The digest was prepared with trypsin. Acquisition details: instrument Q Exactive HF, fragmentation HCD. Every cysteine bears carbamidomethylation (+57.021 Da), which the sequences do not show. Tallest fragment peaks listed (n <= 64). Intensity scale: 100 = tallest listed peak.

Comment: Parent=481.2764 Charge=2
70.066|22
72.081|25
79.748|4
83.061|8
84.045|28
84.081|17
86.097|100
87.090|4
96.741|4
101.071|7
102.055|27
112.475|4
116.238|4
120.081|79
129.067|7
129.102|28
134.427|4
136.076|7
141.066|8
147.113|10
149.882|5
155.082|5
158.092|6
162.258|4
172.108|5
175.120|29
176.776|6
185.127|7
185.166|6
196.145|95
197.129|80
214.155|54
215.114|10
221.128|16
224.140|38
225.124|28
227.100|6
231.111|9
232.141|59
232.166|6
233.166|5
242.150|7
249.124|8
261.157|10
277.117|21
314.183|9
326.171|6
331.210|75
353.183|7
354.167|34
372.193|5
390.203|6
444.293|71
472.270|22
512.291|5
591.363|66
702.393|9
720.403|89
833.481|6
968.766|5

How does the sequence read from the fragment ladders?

For the precursor at m/z 481.2764 in charge state 2+, the neutral mass is 960.538 Da.

Reading the y ions from the C-terminus, with water plus a proton (19.018) as the start:
y1 175.120: +156.102 = R
y2 232.141: +57.021 = G
y3 331.210: +99.069 = V
y4 444.293: +113.083 = L/I
y5 591.363: +147.070 = F
y6 720.403: +129.040 = E
MH+ exceeds the last y ion by 241.14, corresponding to a gap that fits L/I + Q (order open)

Sequence with mass gaps: [gap 241.14]EFLVGR. Mass does not tell L from I, so L stands for either.

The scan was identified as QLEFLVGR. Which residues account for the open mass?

The gap of 241.14 is QL, calculated 241.143.
The peptide's calculated mass is 960.539 Da.

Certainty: 0.99
Annotation:
* 86.097 = immonium L/I
* 720.403 = y6+
* 120.081 = immonium F
* 331.210 = y3+
* 444.293 = y4+
* 591.363 = y5+
* 232.141 = y2+
* 214.155 = a2+
* 224.140 = b2-H2O+
* 354.167 = b3-NH3+
* 175.120 = y1+
* 225.124 = b2-NH3+
* 84.045 = immonium E-H2O
* 102.055 = immonium E
* 72.081 = immonium V
* 472.270 = parent-H2O++
* 277.117 = EF internal
* 215.114 = y2-NH3+
* 702.393 = y6-H2O+
* 314.183 = y3-NH3+
* 249.124 = EF-CO internal
* 101.071 = a1+
* 353.183 = b3-H2O+
* 242.150 = b2+
* 158.092 = y1-NH3+
* 390.203 = LEF internal
* 372.193 = LEF-H2O internal